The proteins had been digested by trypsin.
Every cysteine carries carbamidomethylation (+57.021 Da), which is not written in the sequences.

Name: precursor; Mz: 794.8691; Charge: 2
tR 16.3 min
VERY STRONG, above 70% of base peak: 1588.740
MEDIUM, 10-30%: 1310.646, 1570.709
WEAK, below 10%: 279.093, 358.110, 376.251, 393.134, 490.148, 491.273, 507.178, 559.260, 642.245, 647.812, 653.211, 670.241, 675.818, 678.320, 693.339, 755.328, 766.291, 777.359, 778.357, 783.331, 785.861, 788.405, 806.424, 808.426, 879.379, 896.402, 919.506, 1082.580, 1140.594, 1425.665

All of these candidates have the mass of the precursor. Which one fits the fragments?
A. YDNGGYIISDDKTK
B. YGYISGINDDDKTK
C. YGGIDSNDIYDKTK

Choice A, YDNGGYIISDDKTK. In terms of matched b and y ions, the counts are 14 for A, 3 for B and 3 for C.

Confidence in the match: 99%
Matched peaks: 279.09: b2; 376.25: y3; 393.13: b3; 490.15: b5-NH3; 491.27: y4; 507.18: b5; 642.25: a6; 653.21: b6-NH3; 670.24: b6; 693.34: y6; 755.33: a7; 766.29: b7-NH3; 783.33: b7; 785.86: precursor-H2O^2; 788.41: y7-H2O; 806.42: y7; 879.38: b8-NH3; 896.40: b8; 919.51: y8; 1082.58: y9; 1310.65: y12; 1425.67: y13; 1588.74: precursor